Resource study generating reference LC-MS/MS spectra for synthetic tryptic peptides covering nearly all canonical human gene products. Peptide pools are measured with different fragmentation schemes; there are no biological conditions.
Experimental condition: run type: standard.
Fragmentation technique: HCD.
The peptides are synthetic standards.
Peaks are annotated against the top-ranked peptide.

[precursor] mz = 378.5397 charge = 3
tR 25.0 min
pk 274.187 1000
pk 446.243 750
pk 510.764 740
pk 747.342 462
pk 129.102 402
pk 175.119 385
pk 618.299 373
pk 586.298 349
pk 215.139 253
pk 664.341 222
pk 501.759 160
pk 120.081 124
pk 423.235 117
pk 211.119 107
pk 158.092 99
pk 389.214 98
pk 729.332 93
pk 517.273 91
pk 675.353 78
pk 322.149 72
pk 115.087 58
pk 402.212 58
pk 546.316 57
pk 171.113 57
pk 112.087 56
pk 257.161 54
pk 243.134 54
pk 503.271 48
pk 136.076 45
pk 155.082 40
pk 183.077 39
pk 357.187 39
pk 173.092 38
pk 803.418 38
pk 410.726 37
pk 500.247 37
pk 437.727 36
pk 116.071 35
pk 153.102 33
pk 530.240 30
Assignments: 112.087 -> immonium R-NH3; 120.081 -> immonium F; 158.092 -> y1-NH3; 175.119 -> y1; 215.139 -> a2; 243.134 -> b2; 257.161 -> y2-NH3; 274.187 -> y2; 357.187 -> internal EAR; 389.214 -> y3; 402.212 -> y6-NH3(2+); 410.726 -> y6(2+); 437.727 -> y7-NH3(2+); 446.243 -> y7(2+); 500.247 -> y4-NH3; 501.759 -> y8-H2O(2+); 503.271 -> internal ARFQ; 510.764 -> y8(2+); 517.273 -> y4; 664.341 -> y5; 803.418 -> y6-NH3
Best hit: LEARFQDVR
Probability: 0.99
Could also be: none close
Calculated mass: 1132.5989 Da
Mass error: -1.4 ppm
Explained intensity: 64%
Neutral mass: 1132.597 Da
Order taken from the database: none